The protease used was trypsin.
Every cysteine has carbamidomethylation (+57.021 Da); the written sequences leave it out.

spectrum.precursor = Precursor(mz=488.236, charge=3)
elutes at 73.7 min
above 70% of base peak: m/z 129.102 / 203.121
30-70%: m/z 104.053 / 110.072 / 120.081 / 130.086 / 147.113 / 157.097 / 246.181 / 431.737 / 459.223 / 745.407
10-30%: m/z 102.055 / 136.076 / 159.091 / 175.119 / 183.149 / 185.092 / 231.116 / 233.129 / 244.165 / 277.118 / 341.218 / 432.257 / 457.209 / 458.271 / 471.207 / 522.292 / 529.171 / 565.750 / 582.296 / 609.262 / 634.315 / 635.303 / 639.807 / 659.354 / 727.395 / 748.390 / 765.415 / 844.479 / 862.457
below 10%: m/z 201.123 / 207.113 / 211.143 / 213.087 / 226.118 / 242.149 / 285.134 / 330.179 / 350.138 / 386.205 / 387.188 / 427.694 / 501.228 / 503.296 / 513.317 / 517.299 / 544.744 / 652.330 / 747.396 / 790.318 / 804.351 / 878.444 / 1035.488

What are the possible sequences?
SPDKDNFHFEVK
Chance of being right: 99%
Next best: nothing close

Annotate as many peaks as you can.
147.113 y1, 246.181 y2, 522.292 y4, 659.354 y5, 330.179 y5++, 1035.488 y8, 582.296 y9++, 639.807 y10++, 459.223 y11+++, 185.092 b2, 804.351 b7, 471.207 b8++, 544.744 b9++, 609.262 b10++, 129.102 y1-H2O, 130.086 y1-NH3, 157.097 a2, 102.055 imm E, 110.072 imm H, 120.081 imm F